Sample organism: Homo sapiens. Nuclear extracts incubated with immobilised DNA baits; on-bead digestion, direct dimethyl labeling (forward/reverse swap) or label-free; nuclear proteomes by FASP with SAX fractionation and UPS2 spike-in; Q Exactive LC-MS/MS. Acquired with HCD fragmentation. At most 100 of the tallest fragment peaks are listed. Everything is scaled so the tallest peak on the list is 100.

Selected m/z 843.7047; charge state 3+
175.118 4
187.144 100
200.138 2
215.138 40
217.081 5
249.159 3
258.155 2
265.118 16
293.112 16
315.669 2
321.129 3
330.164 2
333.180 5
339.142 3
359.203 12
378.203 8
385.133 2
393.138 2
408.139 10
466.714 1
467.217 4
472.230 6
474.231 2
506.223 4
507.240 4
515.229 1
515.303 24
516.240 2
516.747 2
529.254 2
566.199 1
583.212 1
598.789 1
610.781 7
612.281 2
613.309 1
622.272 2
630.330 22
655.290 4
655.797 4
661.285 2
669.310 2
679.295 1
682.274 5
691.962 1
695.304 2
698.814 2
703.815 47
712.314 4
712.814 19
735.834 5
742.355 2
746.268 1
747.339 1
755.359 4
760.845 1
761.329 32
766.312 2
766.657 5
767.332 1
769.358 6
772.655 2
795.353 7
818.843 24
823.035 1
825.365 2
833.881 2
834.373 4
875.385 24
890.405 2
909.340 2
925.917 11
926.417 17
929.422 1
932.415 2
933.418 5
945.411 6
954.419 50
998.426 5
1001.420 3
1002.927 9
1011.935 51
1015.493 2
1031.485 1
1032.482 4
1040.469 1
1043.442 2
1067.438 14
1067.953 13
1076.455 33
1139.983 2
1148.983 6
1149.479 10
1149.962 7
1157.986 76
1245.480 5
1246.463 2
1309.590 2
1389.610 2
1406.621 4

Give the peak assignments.
a2 187.144, y20²⁺ 1157.986, y18²⁺ 1011.935, y17²⁺ 954.419, y12²⁺ 703.815, b2 215.138, y19²⁺ 1076.455, y13²⁺ 761.329, y14²⁺ 818.843, y15²⁺ 875.385, y4 515.303, y5 630.330, y16²⁺ 13C 926.417, internal YE-CO 265.118, internal YE 293.112, y19-H2O²⁺ 1067.438, y3 359.203, y16²⁺ 925.917, internal YED 408.139, y20-NH3²⁺ 1149.479, y18-H2O²⁺ 1002.927, b3 378.203, y10²⁺ 610.781, y17-H2O²⁺ 945.411, y8²⁺ 472.230, y20-H2O²⁺ 1148.983, internal TD 217.081, b4 507.240, y1 175.118, y12 1406.621, b6-H2O 661.285, y9²⁺ 529.254, y12-NH3 1389.610, y12-NH3²⁺ 695.304, internal TLD 330.164, y4²⁺ 258.155, y5²⁺ 315.669, b5 622.272, y5-NH3 613.309, b6 679.295, y9-NH3 1040.469

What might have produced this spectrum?
TLYEDGTLDDGEYNPTDDRPSR
Confidence: high, 99%
Other contenders: nothing close

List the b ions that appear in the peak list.
b2, b3, b4, b5 and b6.

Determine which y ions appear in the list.
y1, y3, y4, y5, y8, y9, y10, y12, y13, y14, y15, y16, y17, y18, y19 and y20.

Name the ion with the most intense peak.
m/z 187.144 = a2; the first 2 residues (TL), charge 1+, minus CO.

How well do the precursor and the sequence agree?
The m/z should be 843.7052 in theory, so the error is -0.7 ppm.